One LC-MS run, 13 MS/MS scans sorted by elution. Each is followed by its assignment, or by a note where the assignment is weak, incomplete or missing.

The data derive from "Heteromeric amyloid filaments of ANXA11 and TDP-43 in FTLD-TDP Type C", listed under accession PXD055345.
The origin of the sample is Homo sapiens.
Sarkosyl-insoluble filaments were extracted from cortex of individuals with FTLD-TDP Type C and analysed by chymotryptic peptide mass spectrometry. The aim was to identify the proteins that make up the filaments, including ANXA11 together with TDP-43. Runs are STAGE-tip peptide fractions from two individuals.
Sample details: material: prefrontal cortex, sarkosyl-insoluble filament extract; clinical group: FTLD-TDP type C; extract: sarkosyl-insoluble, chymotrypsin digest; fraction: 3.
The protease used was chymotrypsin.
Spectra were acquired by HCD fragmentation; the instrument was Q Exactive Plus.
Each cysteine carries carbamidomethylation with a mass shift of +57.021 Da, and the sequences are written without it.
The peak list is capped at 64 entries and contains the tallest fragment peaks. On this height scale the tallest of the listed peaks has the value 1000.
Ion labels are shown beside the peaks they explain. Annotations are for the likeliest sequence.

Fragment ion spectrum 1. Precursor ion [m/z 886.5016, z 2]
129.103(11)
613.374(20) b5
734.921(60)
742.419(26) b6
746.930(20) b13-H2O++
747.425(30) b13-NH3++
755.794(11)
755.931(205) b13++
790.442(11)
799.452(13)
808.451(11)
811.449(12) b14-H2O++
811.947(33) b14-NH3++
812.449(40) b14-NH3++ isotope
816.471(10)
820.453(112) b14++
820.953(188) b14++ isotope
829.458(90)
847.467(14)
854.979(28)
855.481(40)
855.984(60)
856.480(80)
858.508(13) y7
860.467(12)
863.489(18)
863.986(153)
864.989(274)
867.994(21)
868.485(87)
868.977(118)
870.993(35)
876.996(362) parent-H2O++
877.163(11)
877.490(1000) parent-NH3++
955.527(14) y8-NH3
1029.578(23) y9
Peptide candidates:
- NLKTREGNVRVSREL at M+1 (prob. 0.90)
PTMs: none | Molecular formula: C73H131N27O24 | Monoisotopic mass: 1769.9860 Da

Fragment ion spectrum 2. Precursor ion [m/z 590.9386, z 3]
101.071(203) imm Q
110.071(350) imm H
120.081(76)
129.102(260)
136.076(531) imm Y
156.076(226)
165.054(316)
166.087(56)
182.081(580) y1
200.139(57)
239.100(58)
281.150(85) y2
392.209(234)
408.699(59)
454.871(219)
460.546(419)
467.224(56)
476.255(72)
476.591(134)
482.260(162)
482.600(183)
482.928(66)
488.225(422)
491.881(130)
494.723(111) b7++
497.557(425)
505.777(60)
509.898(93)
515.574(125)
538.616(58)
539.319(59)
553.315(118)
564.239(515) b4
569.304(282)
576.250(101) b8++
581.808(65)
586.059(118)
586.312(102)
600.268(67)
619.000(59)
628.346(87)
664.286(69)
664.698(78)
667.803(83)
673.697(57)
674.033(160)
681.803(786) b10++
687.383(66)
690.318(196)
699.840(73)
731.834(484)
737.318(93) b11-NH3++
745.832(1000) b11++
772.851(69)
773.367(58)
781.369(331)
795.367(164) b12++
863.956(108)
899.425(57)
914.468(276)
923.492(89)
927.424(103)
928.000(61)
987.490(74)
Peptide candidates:
- YREN[Deamidated]MHRYPNQVY (prob. 0.98)
PTMs: deamidation on N4 | Molecular formula: C78H111N23O23S | Monoisotopic mass: 1769.7944 Da | From protein: Major prion protein (PRNP, P04156) | Species: Homo sapiens

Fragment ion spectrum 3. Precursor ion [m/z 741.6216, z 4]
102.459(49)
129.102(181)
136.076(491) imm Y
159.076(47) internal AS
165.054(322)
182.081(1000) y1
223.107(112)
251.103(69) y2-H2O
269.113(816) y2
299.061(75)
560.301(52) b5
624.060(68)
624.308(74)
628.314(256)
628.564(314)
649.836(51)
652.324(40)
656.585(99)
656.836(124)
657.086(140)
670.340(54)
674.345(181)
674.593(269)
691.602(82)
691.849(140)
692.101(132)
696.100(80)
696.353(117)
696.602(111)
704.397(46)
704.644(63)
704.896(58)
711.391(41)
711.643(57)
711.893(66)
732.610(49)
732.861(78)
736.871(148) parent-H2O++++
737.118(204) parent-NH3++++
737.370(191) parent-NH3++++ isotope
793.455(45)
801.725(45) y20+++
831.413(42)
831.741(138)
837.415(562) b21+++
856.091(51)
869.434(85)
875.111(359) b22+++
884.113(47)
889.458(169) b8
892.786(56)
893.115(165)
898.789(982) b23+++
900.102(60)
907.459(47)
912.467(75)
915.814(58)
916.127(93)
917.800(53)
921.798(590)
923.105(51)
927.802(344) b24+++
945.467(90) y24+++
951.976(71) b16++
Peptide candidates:
- KSTKDSLERQRSELEDRHQADIASY at M+1 (prob. 0.90)
PTMs: none | Molecular formula: C122H200N40O46 | Monoisotopic mass: 2961.4540 Da | From protein: Neurofilament heavy polypeptide (NEFH, P12036) | Species: Homo sapiens

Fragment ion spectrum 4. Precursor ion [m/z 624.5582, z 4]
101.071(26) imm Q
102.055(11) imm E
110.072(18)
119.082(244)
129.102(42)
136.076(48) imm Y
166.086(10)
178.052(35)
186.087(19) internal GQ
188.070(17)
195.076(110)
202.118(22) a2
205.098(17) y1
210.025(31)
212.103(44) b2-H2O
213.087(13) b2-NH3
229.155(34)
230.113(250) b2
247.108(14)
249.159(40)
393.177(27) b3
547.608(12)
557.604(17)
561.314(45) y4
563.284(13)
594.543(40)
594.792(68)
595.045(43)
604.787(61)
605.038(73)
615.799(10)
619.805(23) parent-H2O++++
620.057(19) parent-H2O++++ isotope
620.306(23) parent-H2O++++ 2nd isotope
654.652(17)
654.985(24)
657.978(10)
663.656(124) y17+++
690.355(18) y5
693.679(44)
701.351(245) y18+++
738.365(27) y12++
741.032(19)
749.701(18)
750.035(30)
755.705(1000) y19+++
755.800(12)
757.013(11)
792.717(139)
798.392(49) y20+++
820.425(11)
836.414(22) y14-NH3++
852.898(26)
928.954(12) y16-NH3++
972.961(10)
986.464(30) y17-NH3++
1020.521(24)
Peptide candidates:
- TQYIDGQGRPRTSQSEETRVW at M+1 (prob. 0.90)
PTMs: none | Molecular formula: C105H164N34O37 | Monoisotopic mass: 2493.1997 Da

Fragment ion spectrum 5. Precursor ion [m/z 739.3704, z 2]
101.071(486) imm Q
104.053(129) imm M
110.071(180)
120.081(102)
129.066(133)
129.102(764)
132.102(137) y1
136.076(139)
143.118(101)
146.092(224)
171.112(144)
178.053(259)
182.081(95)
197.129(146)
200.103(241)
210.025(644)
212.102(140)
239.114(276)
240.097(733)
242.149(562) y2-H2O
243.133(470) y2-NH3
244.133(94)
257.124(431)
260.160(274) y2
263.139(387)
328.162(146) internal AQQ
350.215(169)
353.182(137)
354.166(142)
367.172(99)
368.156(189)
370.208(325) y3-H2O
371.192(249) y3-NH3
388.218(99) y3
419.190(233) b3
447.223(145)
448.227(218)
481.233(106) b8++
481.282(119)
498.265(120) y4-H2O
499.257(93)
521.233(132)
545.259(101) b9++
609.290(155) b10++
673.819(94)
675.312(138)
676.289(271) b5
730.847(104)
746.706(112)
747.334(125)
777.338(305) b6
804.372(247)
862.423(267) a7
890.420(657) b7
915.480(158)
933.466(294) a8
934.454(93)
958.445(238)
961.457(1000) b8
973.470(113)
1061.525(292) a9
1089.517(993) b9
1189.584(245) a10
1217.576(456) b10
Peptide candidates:
- MMRQETLAQQQL at M+1 (prob. 0.99)
PTMs: none | Molecular formula: C60H105N19O20S2 | Monoisotopic mass: 1475.7225 Da | From protein: Protein piccolo (PCLO, Q9Y6V0) | Species: Homo sapiens

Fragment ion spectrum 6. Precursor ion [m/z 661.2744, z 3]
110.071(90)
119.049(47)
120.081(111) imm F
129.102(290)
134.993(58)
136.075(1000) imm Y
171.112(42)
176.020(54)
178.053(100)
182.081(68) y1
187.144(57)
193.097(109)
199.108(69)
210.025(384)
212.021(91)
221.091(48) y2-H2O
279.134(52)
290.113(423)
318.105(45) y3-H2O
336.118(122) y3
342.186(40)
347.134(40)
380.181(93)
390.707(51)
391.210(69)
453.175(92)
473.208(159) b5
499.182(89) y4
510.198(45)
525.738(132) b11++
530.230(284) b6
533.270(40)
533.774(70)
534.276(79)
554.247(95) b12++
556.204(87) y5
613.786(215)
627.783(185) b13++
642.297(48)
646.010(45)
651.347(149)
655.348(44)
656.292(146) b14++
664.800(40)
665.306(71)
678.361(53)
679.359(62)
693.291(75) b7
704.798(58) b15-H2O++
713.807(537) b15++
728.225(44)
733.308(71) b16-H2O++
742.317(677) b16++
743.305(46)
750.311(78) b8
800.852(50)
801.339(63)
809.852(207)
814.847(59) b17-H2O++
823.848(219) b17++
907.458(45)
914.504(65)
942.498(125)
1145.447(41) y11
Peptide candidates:
- RGGSDGYGSGRGFGDGYN[Ammonia-loss]GY (prob. 0.75)

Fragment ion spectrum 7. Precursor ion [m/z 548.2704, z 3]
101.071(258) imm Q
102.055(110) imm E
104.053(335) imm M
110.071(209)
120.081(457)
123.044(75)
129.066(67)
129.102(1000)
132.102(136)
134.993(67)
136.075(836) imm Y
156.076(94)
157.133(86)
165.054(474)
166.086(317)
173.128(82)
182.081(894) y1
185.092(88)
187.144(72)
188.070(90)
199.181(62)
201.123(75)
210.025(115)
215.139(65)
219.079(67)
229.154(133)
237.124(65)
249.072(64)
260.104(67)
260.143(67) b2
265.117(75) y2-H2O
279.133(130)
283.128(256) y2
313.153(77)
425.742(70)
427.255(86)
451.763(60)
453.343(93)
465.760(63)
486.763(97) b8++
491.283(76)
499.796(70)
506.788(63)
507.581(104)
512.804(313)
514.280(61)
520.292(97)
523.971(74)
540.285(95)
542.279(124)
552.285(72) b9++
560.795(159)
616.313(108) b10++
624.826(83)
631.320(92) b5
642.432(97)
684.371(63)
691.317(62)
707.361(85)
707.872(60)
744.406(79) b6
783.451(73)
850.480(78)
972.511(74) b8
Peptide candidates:
- MKENKILDMQQTY at M+1 (prob. 0.98)
PTMs: none | Molecular formula: C70H116N18O23S2 | Monoisotopic mass: 1640.7902 Da | From protein: Zinc finger CCCH domain-containing protein 7B (ZC3H7B, Q9UGR2) | Species: Homo sapiens

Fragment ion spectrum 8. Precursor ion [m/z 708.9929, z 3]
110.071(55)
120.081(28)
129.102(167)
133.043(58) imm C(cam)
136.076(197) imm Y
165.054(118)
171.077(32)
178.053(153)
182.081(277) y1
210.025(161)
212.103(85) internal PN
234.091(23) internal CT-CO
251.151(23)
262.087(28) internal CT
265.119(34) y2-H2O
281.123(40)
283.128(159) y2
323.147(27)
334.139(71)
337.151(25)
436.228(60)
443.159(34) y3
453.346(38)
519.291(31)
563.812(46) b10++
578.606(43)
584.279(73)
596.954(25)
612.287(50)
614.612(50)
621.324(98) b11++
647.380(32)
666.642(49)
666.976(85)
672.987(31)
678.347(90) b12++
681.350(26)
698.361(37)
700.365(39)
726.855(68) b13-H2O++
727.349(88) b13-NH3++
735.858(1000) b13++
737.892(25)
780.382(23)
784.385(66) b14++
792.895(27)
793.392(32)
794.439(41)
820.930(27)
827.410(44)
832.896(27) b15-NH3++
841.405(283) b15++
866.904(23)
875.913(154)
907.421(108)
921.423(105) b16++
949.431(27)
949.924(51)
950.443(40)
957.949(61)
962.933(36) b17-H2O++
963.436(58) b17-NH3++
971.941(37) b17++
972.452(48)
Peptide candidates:
- AMNRLGVLRDDNDPNCTY at M+1 (prob. 0.90)
PTMs: only the fixed ones | Molecular formula: C86H138N28O31S2 | Monoisotopic mass: 2122.9524 Da | From protein: Peroxisomal acyl-coenzyme A oxidase 3 (ACOX3, O15254) | Species: Homo sapiens

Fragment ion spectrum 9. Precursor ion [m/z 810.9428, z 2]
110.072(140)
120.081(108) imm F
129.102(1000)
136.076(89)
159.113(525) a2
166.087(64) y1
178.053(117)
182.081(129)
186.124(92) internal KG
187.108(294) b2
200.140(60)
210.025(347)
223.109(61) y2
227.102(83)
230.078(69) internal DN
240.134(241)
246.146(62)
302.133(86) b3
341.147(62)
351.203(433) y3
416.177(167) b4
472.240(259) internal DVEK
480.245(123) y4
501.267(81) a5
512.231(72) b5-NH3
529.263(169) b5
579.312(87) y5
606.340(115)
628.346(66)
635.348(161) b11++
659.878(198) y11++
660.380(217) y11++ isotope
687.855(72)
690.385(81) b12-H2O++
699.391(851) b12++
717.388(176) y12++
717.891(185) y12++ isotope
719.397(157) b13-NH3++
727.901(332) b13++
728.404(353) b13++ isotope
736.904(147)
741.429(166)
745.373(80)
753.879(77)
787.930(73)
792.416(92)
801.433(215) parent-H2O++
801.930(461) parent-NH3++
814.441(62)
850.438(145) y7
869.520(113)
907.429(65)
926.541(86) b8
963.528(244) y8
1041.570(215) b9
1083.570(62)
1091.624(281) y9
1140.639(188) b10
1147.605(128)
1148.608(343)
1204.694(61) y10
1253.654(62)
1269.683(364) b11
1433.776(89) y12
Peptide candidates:
- SVDNLKLRDVEKGF at M+1 (prob. 0.99)
PTMs: none | Molecular formula: C71H118N20O23 | Monoisotopic mass: 1618.8679 Da | From protein: Dynamin-1 (DNM1, Q05193) | Species: Homo sapiens

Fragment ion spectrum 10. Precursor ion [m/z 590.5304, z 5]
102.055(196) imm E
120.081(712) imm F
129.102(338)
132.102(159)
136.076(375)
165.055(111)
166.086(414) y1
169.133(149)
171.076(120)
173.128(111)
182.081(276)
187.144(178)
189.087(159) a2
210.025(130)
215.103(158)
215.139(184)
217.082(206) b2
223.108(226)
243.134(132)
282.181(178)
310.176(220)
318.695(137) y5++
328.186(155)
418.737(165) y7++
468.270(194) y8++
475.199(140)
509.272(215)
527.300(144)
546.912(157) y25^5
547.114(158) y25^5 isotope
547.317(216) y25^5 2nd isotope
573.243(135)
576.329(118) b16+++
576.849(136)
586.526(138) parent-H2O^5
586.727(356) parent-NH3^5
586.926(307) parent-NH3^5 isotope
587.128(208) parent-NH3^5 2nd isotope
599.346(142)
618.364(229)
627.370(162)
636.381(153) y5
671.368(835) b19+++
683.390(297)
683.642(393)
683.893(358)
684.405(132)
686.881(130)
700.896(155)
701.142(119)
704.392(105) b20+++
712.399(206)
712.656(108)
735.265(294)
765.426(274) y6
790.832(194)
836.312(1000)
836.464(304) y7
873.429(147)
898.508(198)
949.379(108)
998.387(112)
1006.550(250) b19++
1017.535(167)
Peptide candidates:
- TDSEKRKQISVRGLAGLGDVAEVRKSF at M+2 (prob. 0.90)
PTMs: none | Molecular formula: C126H216N40O41 | Monoisotopic mass: 2945.6047 Da | From protein: Glycogen phosphorylase, brain form (PYGB, P11216) | Species: Homo sapiens

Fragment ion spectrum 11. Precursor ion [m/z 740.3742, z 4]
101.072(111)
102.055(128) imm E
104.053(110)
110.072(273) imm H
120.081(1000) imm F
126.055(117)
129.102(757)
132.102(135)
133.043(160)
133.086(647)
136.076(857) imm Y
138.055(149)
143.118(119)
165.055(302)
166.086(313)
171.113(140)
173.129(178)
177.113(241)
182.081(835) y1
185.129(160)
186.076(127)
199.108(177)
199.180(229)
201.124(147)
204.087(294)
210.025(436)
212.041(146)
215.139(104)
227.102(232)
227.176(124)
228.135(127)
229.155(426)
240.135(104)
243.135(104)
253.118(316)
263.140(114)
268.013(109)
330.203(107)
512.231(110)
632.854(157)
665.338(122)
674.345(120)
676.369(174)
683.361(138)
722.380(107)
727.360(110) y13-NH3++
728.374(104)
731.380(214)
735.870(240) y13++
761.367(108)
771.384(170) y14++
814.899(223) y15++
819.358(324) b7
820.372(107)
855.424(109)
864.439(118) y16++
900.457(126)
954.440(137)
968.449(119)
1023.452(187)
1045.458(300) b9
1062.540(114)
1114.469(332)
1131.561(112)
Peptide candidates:
- REEFGAEPELAVSAPGRVNLIGEHTDY at M+2 (prob. 0.90)
PTMs: none | Molecular formula: C129H198N36O44 | Monoisotopic mass: 2955.4363 Da | From protein: Galactokinase (GALK1, P51570) | Species: Homo sapiens

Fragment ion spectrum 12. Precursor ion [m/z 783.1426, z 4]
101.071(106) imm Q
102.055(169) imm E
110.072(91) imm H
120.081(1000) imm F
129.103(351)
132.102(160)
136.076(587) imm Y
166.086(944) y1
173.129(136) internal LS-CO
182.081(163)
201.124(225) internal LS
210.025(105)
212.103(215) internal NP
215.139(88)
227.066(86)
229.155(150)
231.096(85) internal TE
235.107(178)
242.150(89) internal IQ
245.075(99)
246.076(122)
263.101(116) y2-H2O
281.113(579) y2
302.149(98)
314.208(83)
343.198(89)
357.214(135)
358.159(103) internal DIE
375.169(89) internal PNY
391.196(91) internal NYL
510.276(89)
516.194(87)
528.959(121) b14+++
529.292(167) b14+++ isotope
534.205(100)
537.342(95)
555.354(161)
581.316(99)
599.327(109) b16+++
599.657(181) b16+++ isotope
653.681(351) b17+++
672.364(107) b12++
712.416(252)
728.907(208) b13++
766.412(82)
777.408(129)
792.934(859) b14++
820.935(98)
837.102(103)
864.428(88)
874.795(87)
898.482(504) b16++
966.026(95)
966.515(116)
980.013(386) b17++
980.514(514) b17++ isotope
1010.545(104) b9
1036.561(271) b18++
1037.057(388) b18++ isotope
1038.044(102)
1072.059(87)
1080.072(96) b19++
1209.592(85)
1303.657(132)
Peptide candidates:
- KLRSANPQDHPVIQPNYLSTETDIEDF at M+2 (prob. 0.90)
PTMs: none | Molecular formula: C137H211N37O47 | Monoisotopic mass: 3126.5258 Da | From protein: Choline dehydrogenase, mitochondrial (CHDH, Q8NE62) | Species: Homo sapiens

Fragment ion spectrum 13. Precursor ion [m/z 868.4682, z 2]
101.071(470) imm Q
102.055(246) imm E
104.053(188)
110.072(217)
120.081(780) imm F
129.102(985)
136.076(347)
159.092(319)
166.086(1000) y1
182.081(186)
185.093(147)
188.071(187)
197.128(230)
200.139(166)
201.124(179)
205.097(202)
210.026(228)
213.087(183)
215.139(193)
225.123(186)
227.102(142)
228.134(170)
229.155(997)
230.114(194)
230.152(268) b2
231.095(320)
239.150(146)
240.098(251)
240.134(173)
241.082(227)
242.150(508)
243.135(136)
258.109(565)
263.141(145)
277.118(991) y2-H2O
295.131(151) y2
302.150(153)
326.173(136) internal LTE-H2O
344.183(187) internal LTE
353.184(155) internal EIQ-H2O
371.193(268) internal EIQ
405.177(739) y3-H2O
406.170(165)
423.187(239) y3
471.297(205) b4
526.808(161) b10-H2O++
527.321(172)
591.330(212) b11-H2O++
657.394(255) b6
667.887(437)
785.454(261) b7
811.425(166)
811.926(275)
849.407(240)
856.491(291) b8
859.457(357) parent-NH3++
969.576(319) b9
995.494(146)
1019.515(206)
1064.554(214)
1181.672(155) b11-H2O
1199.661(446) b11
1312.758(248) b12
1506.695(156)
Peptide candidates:
- TKLQSVQALTEIQEF at M+1 (prob. 0.99)
PTMs: none | Molecular formula: C77H127N19O26 | Monoisotopic mass: 1733.9200 Da | From protein: DNA-dependent protein kinase catalytic subunit (PRKDC, P78527) | Species: Homo sapiens